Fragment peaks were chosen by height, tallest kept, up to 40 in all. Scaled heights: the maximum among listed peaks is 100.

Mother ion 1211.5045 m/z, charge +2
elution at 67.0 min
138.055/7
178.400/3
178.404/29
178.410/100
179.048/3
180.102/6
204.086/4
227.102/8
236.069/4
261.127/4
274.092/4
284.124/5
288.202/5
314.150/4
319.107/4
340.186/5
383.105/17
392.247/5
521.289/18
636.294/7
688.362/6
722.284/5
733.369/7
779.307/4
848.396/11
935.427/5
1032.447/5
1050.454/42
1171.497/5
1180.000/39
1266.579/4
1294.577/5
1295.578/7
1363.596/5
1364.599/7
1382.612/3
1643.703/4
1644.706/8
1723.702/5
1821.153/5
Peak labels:
179.048: y1
236.069: y2
383.105: y3
722.284: y6
779.307: y7
392.247: b1
521.289: b2
733.369: b4
848.396: b5
935.427: b6
1050.454: b7
1294.577: b9
1643.703: b12
319.107: y3-64
1032.447: b7-18
1363.596: b10-18
1266.579: a9
284.124: GPE internal
340.186: PEI internal
1295.578: b9 M+1
1364.599: b10-18 M+1
Best hit: [TMTpro]-SEPDDSDPFSFDGPEIM[Oxidation]GC[Carbamidomethyl]
Est. probability: 99%
Not ruled out: none
PTMs: a TMTpro tag on the N-terminus, oxidation on M17 and carbamidomethylation on C19
Monoisotopic mass: 2420.9949 Da
Error: -0.2 ppm
Explained intensity: 40%
Cleavages seen: 12 of 18
Protein: Nucleosome assembly protein 1-like 1 (NAP1L1, P55209)
Protein positions: 237-255
Protein's organism: Homo sapiens

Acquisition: The biological material was derived from Homo sapiens. HCT116 NP-40 lysates treated 30 min with 1 mM metabolite or water, heated 48-58 °C, soluble fraction pooled, SP3 trypsin/LysC digestion, TMTpro labelling, basic RP fractionation (12 fractions), nanoLC-MS/MS on Orbitrap Fusion Lumos, HCD MS2. Recorded for this sample: strain: HCT116; material: cell lysate; extract: soluble fraction after 48-58 °C heat gradient; multiplexed treatments: water control, O-acetyl-ADP-ribose, ADP-ribose, nicotinamide, NAD, AMP (1 mM each). The digest was prepared with trypsin. Tandem mass spectra were obtained on Orbitrap Fusion Lumos by means of HCD fragmentation.